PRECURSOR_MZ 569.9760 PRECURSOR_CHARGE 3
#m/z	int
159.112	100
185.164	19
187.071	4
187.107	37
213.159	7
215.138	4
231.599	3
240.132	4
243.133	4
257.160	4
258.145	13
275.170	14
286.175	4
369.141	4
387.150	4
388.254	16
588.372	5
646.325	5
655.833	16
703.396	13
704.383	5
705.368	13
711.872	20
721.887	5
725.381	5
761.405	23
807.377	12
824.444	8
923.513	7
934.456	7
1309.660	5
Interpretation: SVVLEEQVVDTVLQK plus a sodium ion in place of a proton (+21.982 Da), site not determined, 90%
From protein: Trigger factor (tig, Q9I2U2); Protein positions: 399-413; Species: Pseudomonas aeruginosa; Precursor neutral mass: 1706.906 Da
Fragment matches: a2 = 159.112; int VL-CO = 185.164; b2 = 187.107; int VL = 213.159; int LE-CO = 215.138; int LE = 243.133; y2-H2O = 257.160; y2-NH3 = 258.145; y2 = 275.170; b3 = 286.175; int EEQ-H2O = 369.141; int EEQ = 387.150; y3 = 388.254; y5 = 588.372; y11-H2O^2 = 646.325; y12^2 = 711.872; y6 = 725.381; y13^2 = 761.405; y7 = 824.444; y8 = 923.513; y11 = 1309.660

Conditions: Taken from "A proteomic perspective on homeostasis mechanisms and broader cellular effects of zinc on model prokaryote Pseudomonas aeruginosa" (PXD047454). The material is from Pseudomonas aeruginosa PAO1. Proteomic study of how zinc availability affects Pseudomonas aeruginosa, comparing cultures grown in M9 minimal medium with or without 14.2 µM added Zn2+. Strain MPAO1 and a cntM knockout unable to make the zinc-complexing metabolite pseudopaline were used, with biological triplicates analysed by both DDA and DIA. The peptides come from proteins digested with trypsin. For these measurements the instrument was Q Exactive.